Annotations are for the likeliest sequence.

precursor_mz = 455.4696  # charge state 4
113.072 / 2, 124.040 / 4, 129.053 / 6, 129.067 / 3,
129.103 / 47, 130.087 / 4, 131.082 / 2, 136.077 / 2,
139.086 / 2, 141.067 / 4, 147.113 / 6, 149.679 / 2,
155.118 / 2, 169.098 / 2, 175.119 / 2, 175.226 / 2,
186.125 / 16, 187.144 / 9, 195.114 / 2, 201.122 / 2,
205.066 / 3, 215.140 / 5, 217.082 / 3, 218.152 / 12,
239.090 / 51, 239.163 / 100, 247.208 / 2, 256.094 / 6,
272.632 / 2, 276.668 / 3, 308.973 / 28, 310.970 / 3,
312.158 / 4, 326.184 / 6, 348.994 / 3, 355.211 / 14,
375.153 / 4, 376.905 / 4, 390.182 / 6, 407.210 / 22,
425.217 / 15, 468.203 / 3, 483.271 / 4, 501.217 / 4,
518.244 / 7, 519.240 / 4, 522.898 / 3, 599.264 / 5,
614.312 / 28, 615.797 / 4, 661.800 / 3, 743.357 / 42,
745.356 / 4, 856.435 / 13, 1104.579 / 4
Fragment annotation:
* 147.113 = y1 +K
* 218.152 = y2 +A
* 355.211 = y3 +H
* 483.271 = y4 +Q
* 614.312 = y5 +M
* 743.357 = y6 +E
* 856.435 = y7 +L
* 615.797 = y11^2
* 186.125 = b2 +GK
* 390.182 = b4 +GM(ox)
* 518.244 = b5 +Q
* 129.103 = y1-H2O
* 130.087 = y1-NH3
* 201.122 = y2-NH3
* 169.098 = b2-NH3
* 113.072 = b3-H2O^2
* 326.184 = b4-CH4SO
* 501.217 = b5-NH3
* 375.153 = internal GTDT
* 468.203 = internal MQHA
Suggested sequence: GKGM(ox)QAGTDTLEMQHAK, very high
Formula: C73H123N23O27S2; Error: +5.1 ppm; Bonds covered: 11 of 16; From protein: Nebulette (NEBL, O76041); Position in protein: 459-475; Species: Homo sapiens; Precursor neutral mass: 1817.849 Da

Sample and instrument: Organism of origin: Homo sapiens. enzyme=trypsin. The fragmentation method was HCD.